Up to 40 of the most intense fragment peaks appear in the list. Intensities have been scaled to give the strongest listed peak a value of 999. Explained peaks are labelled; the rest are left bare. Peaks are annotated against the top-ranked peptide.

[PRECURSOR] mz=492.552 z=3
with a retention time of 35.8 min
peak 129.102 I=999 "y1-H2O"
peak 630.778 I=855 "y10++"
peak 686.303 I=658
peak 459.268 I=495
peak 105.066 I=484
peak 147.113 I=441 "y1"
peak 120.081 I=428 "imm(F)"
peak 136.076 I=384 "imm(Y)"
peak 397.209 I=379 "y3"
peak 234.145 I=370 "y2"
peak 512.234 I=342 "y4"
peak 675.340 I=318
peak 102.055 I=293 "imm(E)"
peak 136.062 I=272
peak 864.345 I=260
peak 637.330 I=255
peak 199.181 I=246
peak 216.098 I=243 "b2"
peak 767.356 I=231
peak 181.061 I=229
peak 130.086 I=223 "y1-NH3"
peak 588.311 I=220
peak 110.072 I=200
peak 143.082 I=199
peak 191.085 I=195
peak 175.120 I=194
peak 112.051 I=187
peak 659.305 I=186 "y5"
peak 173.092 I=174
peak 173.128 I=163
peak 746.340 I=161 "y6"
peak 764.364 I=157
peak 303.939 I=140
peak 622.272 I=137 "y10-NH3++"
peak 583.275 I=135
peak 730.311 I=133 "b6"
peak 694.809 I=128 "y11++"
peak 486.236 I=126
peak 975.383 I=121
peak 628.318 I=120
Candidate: SQNREDSFDYSK (confident)
PTMs: none | Matched intensity: 50% | Backbone bonds with an ion: 8 of 11 | Order not fixed by the main ion series: N3-D6

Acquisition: The sample originates from Mus musculus. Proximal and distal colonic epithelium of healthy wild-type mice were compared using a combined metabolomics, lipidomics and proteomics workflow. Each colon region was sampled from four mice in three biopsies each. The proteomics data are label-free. Sample details: genotype: wild type; health: healthy. Enzymatic digestion was performed using trypsin. Recorded with HCD fragmentation (instrument: Q Exactive HF-X).